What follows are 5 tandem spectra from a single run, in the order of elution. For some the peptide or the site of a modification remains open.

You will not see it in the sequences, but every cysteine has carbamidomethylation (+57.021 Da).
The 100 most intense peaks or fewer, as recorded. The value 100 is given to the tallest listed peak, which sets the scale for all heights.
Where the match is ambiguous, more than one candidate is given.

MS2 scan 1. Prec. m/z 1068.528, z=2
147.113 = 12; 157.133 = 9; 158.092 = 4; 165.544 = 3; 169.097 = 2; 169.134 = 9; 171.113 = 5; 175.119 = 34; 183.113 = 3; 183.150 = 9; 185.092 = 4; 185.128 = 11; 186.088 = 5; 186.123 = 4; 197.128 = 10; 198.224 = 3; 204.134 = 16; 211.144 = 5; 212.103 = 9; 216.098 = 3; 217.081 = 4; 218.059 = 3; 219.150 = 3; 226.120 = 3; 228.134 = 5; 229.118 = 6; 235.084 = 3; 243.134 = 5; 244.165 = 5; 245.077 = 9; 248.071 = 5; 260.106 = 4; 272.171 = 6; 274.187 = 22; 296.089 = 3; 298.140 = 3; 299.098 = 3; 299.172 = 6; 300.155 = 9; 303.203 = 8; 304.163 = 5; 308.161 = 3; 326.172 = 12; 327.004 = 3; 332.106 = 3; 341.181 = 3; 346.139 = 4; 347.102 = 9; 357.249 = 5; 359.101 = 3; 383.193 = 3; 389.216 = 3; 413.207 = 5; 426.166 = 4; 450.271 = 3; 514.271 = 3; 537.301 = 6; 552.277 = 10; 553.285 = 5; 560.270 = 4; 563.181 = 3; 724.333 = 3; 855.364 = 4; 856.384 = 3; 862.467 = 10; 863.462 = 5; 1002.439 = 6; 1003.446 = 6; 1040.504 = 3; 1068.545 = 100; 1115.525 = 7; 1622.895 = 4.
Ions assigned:
  147.113 y1+ +K
  204.134 y2+ +G
  303.203 y3+ +V
  450.271 y4+ +F
  537.301 y5+ +S
  862.467 y8+ +PVE
  185.128 b2+ +AL
  300.155 b3+ +D
  186.123 y2-H2O+
  157.133 a2+
  299.172 internal GIQ
  304.163 internal FVG
  308.161 internal PVE-H2O
  326.172 internal PVE
  332.106 internal DES
  347.102 internal CGE
  560.270 internal PVESF
Likeliest peptide: ALDESCGELGIQPVESFVGK via the M+1 peak - 0.90
Bonds covered: 8 of 19 | Order taken from the database: A1-L2, E4-Q12, P13-E15

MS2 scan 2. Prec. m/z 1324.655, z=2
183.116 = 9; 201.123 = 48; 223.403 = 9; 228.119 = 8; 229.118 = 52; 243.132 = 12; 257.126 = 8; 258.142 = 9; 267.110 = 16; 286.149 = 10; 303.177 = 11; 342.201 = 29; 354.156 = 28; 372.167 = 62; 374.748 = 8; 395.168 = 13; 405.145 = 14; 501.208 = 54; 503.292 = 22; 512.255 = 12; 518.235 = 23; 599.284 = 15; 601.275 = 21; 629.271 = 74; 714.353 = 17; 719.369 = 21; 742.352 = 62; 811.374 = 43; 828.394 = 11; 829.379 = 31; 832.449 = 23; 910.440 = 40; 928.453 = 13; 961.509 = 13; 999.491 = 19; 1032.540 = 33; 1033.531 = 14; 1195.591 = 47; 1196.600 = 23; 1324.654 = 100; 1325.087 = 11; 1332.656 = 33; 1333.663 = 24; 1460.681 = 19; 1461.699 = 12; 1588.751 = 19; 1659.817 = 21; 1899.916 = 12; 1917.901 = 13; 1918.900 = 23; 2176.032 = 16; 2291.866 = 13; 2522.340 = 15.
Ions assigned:
  303.177 y2+ +QR
  503.292 y4+ +SI
  719.369 y6+ +SE
  832.449 y7+ +L
  961.509 y8+ +E
  1032.540 y9+ +A
  1195.591 y10+ +Y
  1332.656 y11+ +H
  1588.751 y13+ +QQ
  1659.817 y14+ +A
  1917.901 y16+ +EE
  229.118 b2+ +EV
  342.201 b3+ +L
  286.149 y2-NH3+
  1899.916 y16-H2O+
  512.255 b5-H2O+
  599.284 b6-H2O+
  201.123 a2+
  372.167 internal HYA
  501.208 internal HYAE
  1196.600 y10+ isotope
  1333.663 y11+ isotope
  1918.900 y16+ isotope
Likeliest peptide: EVLMGSIEEAQQHYAELSESIQR via the M+1 peak - 0.99
Bonds covered: 13 of 22 | Order taken from the database: E1-V2, M4-I7, S18-E19, S20-I21, Q22-R23

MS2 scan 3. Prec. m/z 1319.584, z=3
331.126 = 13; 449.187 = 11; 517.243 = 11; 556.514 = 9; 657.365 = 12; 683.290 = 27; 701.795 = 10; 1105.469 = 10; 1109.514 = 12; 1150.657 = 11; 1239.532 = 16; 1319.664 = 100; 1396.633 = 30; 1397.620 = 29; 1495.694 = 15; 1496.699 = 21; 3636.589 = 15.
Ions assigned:
  449.187 y3+ +CNR
  683.290 y5+ +FS
  1109.514 y9+
  1396.633 y12+ +GTE
  1495.694 y13+ +V
  331.126 b3+ +NSE
  1496.699 y13+ isotope
Likeliest peptide: NSETTVGGVCLEYDTNAGPTN[Deamidated]FMVGTEQGQIFSCNR via the M+2 peak - 0.25; or NSETTVGGVCLEYDTN[Deamidated]AGPTNFMVGTEQGQIFSCNR via the M+2 peak - 0.20; or NSETTVGGVCLEYDTNAGPTNFMVGTEQGQIFSCNR via the M+3 peak - 0.15
A deamidated peptide is hard to tell from a heavier isotope of the unmodified one.

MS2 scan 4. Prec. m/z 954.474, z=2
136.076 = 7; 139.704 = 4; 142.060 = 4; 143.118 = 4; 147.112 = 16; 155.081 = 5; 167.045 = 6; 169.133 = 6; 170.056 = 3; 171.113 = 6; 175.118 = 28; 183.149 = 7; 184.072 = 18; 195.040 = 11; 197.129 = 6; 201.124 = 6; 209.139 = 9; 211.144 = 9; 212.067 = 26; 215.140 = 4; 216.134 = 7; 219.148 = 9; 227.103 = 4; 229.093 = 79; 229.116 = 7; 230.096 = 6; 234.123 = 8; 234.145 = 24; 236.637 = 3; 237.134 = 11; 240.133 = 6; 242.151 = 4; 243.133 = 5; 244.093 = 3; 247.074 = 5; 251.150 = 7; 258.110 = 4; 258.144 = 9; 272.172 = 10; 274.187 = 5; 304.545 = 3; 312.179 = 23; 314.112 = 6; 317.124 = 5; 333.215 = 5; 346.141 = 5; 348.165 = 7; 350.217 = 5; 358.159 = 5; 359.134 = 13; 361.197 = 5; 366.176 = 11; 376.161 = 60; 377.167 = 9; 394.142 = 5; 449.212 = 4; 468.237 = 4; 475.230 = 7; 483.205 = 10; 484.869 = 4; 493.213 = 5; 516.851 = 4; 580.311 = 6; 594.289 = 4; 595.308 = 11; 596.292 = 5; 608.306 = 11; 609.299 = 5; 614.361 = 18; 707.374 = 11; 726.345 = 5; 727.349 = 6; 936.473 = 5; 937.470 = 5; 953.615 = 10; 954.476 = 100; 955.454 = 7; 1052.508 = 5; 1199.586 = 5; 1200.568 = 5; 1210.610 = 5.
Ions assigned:
  147.112 y1+ +K
  234.145 y2+ +S
  333.215 y3+ +V
  595.308 y5+ +DF
  726.345 y6+ +M
  229.093 b2+ +NN
  376.161 b3+ +F
  475.230 b4+ +V
  216.134 y2-H2O+
  212.067 b2-NH3+
  359.134 b3-NH3+
  348.165 a3+
  346.141 internal VMD
  350.217 internal LHV
  358.159 internal LED
  366.176 internal DLH
  394.142 internal MDF
  483.205 internal HVMD
  493.213 internal VMDF
  230.096 b2+ isotope
  377.167 b3+ isotope
  727.349 y6+ isotope
Likeliest peptide: NNFVLEDLHVMDFVSK via the M+1 peak - 0.99
Bonds covered: 8 of 15 | Order taken from the database: L5-V10, D12-F13

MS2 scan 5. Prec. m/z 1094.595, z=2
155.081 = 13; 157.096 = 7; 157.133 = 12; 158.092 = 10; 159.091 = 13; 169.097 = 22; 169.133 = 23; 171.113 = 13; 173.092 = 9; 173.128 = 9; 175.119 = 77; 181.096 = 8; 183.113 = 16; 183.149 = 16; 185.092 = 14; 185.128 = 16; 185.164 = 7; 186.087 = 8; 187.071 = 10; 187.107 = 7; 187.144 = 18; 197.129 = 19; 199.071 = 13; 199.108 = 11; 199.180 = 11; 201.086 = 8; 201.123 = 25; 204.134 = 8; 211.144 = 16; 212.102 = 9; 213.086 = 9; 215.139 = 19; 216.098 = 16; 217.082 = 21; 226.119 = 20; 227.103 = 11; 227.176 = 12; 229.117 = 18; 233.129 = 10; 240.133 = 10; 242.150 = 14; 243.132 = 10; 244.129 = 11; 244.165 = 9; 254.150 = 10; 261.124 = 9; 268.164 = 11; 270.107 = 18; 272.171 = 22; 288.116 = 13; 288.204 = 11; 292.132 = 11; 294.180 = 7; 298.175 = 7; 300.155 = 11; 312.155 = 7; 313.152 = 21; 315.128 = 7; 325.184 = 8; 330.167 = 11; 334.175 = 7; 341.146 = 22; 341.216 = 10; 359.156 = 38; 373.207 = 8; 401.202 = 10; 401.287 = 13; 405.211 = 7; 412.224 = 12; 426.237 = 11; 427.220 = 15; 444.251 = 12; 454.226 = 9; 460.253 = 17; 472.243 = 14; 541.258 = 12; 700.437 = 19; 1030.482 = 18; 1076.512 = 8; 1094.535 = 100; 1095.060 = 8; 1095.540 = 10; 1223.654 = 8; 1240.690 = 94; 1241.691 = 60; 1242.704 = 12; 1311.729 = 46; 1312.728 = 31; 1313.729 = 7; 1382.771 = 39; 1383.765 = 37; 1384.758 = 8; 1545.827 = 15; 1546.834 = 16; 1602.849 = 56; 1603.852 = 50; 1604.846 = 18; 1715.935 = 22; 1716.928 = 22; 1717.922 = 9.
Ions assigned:
  175.119 y1+ +R
  288.204 y2+ +L
  401.287 y3+ +L
  700.437 y6+ +LGE
  1240.690 y11+
  1311.729 y12+ +A
  1382.771 y13+ +A
  1545.827 y14+ +Y
  1602.849 y15+ +G
  1715.935 y16+ +L
  244.129 b3+ +AAT
  359.156 b4+ +D
  472.243 b5+ +I
  158.092 y1-NH3+
  1223.654 y11-NH3+
  226.119 b3-H2O+
  341.146 b4-H2O+
  454.226 b5-H2O+
  240.133 internal AAP
  292.132 internal GYA
  300.155 internal ELG
  312.155 internal TDI-H2O
  313.152 internal PSQ
  330.167 internal TDI
  334.175 internal LGY
  401.202 internal ATDI
  405.211 internal LGYA
  541.258 internal PSQVE
  1241.691 y11+ isotope
  1242.704 y11+ 2nd isotope
  1312.728 y12+ isotope
  1313.729 y12+ 2nd isotope
  1383.765 y13+ isotope
  1384.758 y13+ 2nd isotope
  1546.834 y14+ isotope
  1603.852 y15+ isotope
  1604.846 y15+ 2nd isotope
  1716.928 y16+ isotope
  1717.922 y16+ 2nd isotope
Likeliest peptide: AATDILGYAAPSQVELGELLR via the M+1 peak - 0.99
Bonds covered: 12 of 20 | Order taken from the database: A1-T3, P11-E15, L16-E18

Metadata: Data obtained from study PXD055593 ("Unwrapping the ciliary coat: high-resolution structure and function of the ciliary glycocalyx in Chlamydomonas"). Sample from Chlamydomonas reinhardtii. Sample details: strain: M32; genotype: wild type; material: isolated cilia. Peptides were produced with trypsin as the protease. Setup: Q Exactive HF, HCD.